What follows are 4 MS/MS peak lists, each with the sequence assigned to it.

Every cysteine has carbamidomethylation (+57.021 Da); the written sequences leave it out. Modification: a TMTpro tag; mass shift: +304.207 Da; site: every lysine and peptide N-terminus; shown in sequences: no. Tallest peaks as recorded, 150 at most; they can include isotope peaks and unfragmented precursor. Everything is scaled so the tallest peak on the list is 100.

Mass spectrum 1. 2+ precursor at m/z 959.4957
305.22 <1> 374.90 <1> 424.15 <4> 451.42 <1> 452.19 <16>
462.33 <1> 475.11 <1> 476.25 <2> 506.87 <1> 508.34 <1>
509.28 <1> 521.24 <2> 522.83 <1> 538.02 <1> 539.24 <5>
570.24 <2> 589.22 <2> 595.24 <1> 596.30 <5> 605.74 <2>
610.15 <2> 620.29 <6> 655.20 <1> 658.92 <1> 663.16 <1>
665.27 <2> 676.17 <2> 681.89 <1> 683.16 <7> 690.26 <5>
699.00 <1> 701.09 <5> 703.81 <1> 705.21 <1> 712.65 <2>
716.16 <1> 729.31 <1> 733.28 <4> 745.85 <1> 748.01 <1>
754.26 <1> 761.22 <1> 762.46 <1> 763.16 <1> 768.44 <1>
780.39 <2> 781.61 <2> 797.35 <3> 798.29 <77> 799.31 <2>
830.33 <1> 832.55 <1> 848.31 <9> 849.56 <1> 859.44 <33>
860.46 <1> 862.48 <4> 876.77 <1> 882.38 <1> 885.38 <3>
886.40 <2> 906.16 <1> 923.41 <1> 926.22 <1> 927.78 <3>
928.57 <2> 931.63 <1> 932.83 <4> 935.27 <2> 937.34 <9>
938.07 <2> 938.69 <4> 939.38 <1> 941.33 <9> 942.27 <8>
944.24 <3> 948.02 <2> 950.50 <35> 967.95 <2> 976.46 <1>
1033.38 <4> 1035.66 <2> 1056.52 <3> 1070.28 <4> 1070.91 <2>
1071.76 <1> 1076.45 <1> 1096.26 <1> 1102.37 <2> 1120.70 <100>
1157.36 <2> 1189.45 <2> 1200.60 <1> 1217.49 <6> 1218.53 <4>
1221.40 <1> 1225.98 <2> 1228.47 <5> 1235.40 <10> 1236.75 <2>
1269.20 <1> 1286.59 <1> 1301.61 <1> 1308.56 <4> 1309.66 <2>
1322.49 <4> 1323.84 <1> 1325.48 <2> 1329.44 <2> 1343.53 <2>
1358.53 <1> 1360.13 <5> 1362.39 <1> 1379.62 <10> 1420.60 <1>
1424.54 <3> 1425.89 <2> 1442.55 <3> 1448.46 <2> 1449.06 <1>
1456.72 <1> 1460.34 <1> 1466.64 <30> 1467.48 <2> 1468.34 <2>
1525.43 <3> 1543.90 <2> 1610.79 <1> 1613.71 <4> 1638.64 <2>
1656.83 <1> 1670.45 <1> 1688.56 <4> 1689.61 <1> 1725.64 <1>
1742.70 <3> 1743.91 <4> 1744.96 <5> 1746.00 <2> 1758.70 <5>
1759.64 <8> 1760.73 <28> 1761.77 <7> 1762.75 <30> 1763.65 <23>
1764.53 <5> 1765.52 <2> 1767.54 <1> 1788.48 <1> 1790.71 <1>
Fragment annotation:
424.15 a1
452.19 b1
539.24 b2
589.22 y5
596.30 b3
683.16 b4
780.39 b5-H2O
798.29 b5
799.31 b5 iso1
862.48 y8
885.38 b6
886.40 b6 iso1
950.50 precursor-H2O++
1033.38 y10
1056.52 b8
1120.70 y11
1217.49 y12-H2O
1228.47 b10
1235.40 y12
1322.49 y13
1379.62 y14
1424.54 b12-H2O
1442.55 b12
1466.64 y15
1467.48 y15 iso1
1638.64 b14-H2O
1743.91 b15
Possible peptides:
  FSGSN(+0.98)SGNTATLTISR - firm
Modified residues: deamidation on N5 | Formula: C74[13C]7H133N21[15N]2O30 | Matched intensity: 49%

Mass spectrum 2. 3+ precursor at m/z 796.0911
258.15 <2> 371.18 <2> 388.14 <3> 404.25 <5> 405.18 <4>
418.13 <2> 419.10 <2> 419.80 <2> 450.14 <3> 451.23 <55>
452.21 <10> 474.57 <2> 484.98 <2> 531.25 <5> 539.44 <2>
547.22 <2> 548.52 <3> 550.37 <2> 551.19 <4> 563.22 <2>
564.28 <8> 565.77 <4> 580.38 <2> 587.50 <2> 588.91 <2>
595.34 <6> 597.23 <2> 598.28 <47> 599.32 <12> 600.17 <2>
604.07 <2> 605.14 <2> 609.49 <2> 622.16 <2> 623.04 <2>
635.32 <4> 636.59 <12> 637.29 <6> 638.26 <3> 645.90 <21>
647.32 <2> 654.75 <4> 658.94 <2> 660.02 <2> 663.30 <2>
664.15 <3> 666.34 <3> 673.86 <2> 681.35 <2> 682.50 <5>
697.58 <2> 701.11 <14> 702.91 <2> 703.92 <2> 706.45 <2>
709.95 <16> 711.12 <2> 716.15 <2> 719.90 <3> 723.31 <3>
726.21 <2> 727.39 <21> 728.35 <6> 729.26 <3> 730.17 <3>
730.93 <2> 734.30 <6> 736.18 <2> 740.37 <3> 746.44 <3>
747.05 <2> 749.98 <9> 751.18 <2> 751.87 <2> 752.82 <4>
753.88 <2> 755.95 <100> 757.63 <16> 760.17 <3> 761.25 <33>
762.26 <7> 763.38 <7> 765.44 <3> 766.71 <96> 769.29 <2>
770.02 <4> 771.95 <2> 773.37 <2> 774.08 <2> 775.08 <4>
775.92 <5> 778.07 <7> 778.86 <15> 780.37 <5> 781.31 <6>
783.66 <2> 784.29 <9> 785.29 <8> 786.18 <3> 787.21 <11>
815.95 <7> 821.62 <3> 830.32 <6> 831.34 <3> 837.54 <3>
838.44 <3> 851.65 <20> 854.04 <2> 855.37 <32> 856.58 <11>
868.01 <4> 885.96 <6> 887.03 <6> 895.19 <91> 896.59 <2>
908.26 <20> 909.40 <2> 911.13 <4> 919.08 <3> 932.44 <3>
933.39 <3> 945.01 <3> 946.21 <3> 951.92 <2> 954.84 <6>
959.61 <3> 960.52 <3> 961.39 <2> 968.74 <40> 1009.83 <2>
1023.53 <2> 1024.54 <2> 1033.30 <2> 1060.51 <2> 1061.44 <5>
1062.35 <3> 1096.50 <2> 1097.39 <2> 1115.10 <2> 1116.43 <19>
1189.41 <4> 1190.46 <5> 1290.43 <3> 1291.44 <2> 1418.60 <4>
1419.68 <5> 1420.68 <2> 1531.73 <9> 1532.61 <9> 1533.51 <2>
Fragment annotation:
404.25 b1
451.23 y1
452.21 y1 iso1
598.28 y2
645.90 b8++
709.95 b9++
727.39 y3
728.35 y3 iso1
766.71 b10++
855.37 y4
895.19 b12++
932.44 b5
968.74 b13++
1061.44 b6
1062.35 b6 iso1
1096.50 y6
1097.39 y6 iso1
1418.60 b9
1531.73 b10
1532.61 b10 iso1
Possible peptides:
  VFSM(+15.99)FEQTQIQEFK - firm
Modified residues: oxidation on M4 | Formula: C97[13C]14H170N20[15N]4O31S | Matched intensity: 42%

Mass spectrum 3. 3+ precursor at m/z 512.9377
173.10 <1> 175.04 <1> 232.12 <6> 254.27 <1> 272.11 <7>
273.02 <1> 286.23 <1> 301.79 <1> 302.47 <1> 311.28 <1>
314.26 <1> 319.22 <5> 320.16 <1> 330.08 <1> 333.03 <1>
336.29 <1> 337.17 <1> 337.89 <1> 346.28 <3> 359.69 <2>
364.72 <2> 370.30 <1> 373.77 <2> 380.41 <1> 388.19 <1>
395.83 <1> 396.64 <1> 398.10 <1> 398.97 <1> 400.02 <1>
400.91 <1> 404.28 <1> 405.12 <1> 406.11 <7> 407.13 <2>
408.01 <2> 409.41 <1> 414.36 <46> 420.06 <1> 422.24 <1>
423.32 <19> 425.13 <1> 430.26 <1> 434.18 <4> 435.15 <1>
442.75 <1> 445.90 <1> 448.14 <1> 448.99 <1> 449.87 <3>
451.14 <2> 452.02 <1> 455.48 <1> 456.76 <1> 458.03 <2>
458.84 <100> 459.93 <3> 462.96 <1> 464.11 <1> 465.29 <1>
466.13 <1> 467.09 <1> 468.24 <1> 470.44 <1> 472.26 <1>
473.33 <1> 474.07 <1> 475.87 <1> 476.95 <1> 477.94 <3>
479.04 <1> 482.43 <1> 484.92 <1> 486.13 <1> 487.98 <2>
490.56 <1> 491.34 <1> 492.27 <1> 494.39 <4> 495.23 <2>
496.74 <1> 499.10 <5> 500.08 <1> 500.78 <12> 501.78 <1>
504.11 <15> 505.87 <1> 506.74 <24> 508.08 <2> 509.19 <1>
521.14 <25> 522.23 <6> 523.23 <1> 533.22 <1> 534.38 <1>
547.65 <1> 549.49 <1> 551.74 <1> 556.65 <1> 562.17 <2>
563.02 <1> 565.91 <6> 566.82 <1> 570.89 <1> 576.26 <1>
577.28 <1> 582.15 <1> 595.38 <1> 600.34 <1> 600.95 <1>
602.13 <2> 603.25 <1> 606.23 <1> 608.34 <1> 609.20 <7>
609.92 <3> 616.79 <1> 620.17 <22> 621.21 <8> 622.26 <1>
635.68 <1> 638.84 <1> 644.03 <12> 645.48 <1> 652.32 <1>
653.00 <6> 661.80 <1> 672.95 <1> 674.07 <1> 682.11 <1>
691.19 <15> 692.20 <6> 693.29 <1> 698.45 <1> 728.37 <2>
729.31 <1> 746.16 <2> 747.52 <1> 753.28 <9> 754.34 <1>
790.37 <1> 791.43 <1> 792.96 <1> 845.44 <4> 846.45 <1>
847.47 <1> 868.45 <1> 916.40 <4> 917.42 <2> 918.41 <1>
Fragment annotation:
232.12 y2
319.22 y3
346.28 y7++
414.36 b6-H2O++
423.32 b6++
434.18 b1
435.15 b1 iso1
458.84 b7++
504.11 y5-NH3
506.74 precursor-H2O+++
521.14 y5
522.23 y5 iso1
565.91 b9++
609.20 b10++
620.17 y6
621.21 y6 iso1
644.03 b11-H2O++
653.00 b11++
691.19 y7
692.20 y7 iso1
728.37 b5-H2O
729.31 b5-H2O iso1
746.16 b5
845.44 b6
846.45 b6 iso1
916.40 b7
917.42 b7 iso1
Possible peptides:
  EAGPSVAVDSSGR at M+1 - firm
Modified residues: only the fixed ones | Formula: C57[13C]7H107N17[15N]2O24 | Matched intensity: 70%

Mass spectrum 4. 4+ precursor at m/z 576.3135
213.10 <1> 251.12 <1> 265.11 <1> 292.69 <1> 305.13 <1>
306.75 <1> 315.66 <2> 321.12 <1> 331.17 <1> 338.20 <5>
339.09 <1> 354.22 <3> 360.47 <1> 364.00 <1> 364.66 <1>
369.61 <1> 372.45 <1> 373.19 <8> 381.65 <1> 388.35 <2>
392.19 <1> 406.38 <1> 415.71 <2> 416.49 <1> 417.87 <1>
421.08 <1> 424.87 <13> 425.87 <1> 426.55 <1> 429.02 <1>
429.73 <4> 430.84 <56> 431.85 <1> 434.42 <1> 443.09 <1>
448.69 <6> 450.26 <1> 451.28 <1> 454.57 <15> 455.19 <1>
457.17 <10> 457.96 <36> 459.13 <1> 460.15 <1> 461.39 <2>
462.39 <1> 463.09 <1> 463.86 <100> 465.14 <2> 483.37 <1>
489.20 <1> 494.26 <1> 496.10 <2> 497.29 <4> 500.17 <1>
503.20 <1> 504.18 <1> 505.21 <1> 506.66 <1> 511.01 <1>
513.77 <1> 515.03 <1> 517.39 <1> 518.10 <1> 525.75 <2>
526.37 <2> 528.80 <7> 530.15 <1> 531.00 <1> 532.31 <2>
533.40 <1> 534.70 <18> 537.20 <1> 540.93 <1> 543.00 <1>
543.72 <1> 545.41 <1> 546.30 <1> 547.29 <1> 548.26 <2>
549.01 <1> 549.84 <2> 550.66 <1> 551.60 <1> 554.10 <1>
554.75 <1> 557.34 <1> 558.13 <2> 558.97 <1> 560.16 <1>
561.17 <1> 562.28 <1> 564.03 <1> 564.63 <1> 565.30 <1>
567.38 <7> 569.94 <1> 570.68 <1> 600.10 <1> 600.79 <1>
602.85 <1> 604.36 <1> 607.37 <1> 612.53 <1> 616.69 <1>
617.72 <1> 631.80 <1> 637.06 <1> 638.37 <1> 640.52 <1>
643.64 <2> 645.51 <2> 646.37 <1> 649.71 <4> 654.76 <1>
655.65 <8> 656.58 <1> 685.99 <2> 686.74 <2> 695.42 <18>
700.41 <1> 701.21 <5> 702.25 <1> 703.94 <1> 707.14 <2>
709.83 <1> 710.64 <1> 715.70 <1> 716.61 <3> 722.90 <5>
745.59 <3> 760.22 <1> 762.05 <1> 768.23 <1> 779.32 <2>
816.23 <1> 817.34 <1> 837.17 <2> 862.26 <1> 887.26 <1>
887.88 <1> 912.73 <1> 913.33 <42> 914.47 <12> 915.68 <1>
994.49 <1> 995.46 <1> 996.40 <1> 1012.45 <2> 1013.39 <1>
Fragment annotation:
338.20 y2
373.19 b4++
429.73 b5++
457.17 y7++
463.86 b7+++
534.70 b9+++
695.42 b7++
701.21 y5
702.25 y5 iso1
722.90 y9++
779.32 y10++
913.33 y7
914.47 y7 iso1
Possible peptides:
  SHTDIKVPDFSEYR - firm
Modified residues: only the fixed ones | Formula: C91[13C]14H162N22[15N]4O31 | Matched intensity: 46%

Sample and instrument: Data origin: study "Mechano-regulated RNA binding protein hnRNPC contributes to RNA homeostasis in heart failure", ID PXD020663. Sample organism: Homo sapiens. Cleaved with trypsin. Mass spectrometer Orbitrap Fusion Lumos, fragmentation CID. Low-resolution MS/MS; allow 0.5 m/z on fragment masses.